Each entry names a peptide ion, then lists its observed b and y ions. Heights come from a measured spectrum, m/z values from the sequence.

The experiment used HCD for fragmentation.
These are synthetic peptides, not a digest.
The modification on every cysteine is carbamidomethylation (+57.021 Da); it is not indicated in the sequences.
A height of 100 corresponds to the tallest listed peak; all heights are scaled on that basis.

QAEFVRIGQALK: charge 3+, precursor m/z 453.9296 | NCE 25
147.113 14 y1+
200.103 3 b2+
260.197 5 y2+
329.146 1 b3+
331.234 4 y3+
393.253 50 y7++
442.787 66 y8++
459.293 3 y4+
515.277 1 b9++
516.314 100 y5+
580.843 61 y10++
607.338 4 b11++
616.362 26 y11++
629.398 6 y6+
901.489 2 b8+

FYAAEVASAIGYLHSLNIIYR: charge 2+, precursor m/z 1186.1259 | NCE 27
175.119 11 y1+
338.182 11 y2+
382.176 11 b3+
451.266 22 y3+
582.256 22 b5+
678.393 11 y5+
681.324 33 b6+
752.361 22 b7+
878.509 33 y7+
895.502 11 y16++
910.430 11 b9+
995.541 11 y18++
1015.568 56 y8+
1023.515 11 b10+
1031.060 22 y19++
1128.652 33 y9+
1291.716 22 y10+
1348.737 100 y11+
1461.821 44 y12+
1493.742 11 b14+
1532.858 22 y13+
1619.890 33 y14+
1690.927 33 y15+

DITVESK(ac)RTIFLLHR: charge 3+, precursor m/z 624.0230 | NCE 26
175.119 2 y1+
229.118 12 b2+
330.166 7 b3+
343.211 2 y5++
425.262 2 y3+
536.785 2 b9++
538.346 3 y4+
656.896 11 y10++
685.414 10 y5+
721.417 44 y11++
770.952 30 y12++
821.475 100 y13++

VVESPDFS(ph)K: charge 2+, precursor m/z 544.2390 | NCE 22
199.144 100 b2+
328.187 20 b3+
415.219 6 b4+
445.171 3 y7++
494.705 4 y8++
673.259 25 y5+
760.291 35 y6+
889.334 100 y7+
988.402 11 y8+

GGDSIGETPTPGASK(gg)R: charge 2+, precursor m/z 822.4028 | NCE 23
175.119 4 y1+
317.109 5 b4+
417.257 1 y2+
430.193 10 b5+
464.254 3 y8++
487.215 3 b6+
504.289 6 y3+
514.778 2 y9++
607.810 11 y11++
616.257 14 b7+
632.347 2 y5+
664.352 8 y12++
707.868 8 y13++
717.305 31 b8+
729.400 40 y6+
765.381 7 y14++
793.892 2 y15++
814.358 1 b9+
830.448 4 y7+
915.405 18 b10+
927.501 100 y8+
1028.548 41 y9+
1140.517 3 b13+
1157.591 9 y10+
1214.612 39 y11+
1327.696 1 y12+
1469.687 3 b15+

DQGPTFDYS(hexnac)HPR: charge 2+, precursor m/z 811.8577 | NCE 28
175.119 8 y1+
244.093 63 b2+
272.172 100 y2+
301.114 26 b3+
409.231 24 y3+
499.215 8 b5+
646.283 8 b6+
661.804 14 y9++
690.315 14 y10++
699.342 9 y4+
761.310 10 b7+
862.405 25 y5+
924.373 4 b8+
977.432 36 y6+
1124.501 18 y7+
1225.548 4 y8+
1322.601 20 y9+
1379.623 43 y10+

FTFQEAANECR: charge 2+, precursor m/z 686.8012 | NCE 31
175.119 17 y1+
249.123 29 b2+
335.150 17 y2+
464.192 8 y3+
489.209 4 y8++
562.743 3 y9++
578.235 24 y4+
649.272 46 y5+
653.293 3 b5+
720.309 78 y6+
849.352 100 y7+
977.411 56 y8+
1124.479 42 y9+
1225.527 6 y10+

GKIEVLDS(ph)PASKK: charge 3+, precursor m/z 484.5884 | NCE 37
147.113 65 y1+
186.124 100 b2+
265.668 27 y5++
275.208 33 y2+
299.208 29 b3+
362.240 39 y3+
428.250 50 b4+
433.277 42 y4+
527.319 55 b5+
530.330 55 y5+
640.403 13 b6+
812.355 7 y7+

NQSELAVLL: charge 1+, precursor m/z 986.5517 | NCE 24
243.109 5 b2+
459.183 10 b4+
528.376 3 y5+
572.267 16 b5+
643.305 52 b6+
742.373 100 b7+
744.450 2 y7+
855.457 77 b8+

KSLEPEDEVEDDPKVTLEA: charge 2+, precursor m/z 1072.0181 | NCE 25
458.261 30 b4+
684.356 3 b6+
757.445 100 y7+
799.383 12 b7+
806.373 6 b14++
843.391 6 y15++
855.907 36 b15++
872.472 6 y8+
906.431 18 b16++
928.426 6 b8+
962.973 21 b17++
1027.494 42 b9+
1116.542 3 y10+
1156.537 6 b10+
1271.564 6 b11+
1386.591 27 b12+